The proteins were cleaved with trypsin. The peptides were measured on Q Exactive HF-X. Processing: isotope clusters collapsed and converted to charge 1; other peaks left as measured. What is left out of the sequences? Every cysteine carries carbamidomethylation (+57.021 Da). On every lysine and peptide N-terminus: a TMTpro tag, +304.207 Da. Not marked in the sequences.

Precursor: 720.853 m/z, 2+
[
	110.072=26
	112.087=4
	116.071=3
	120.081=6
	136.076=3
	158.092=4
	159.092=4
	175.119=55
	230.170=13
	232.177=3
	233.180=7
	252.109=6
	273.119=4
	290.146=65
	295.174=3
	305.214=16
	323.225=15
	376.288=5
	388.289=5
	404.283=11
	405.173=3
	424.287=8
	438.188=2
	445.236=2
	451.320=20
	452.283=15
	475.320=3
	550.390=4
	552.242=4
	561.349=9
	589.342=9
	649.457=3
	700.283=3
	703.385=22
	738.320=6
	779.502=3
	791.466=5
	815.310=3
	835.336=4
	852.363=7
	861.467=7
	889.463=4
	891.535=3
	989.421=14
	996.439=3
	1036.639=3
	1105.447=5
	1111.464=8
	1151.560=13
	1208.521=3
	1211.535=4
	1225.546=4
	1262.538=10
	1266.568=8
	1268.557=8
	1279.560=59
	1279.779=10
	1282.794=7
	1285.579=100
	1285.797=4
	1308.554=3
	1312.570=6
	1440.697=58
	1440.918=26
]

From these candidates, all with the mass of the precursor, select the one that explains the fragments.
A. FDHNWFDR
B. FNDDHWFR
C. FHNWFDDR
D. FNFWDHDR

Candidate C.

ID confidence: 99%
Labelled peaks:
110.072: H immonium
112.087: R-NH3 immonium
120.081: F immonium
158.092: y1-NH3+
159.092: W immonium
175.119: y1+
273.119: y2-NH3+
290.146: y2+
305.214: whole tag
405.173: y3+
424.287: a1+
438.188: internal HNW
445.236: b4++
452.283: b1+
552.242: y4+
561.349: a2+
589.342: b2+
703.385: b3+
738.320: y5+
835.336: y6-NH3+
852.363: y6+
861.467: a4+
889.463: b4+
989.421: y7+
1151.560: b6+
1440.697: prec+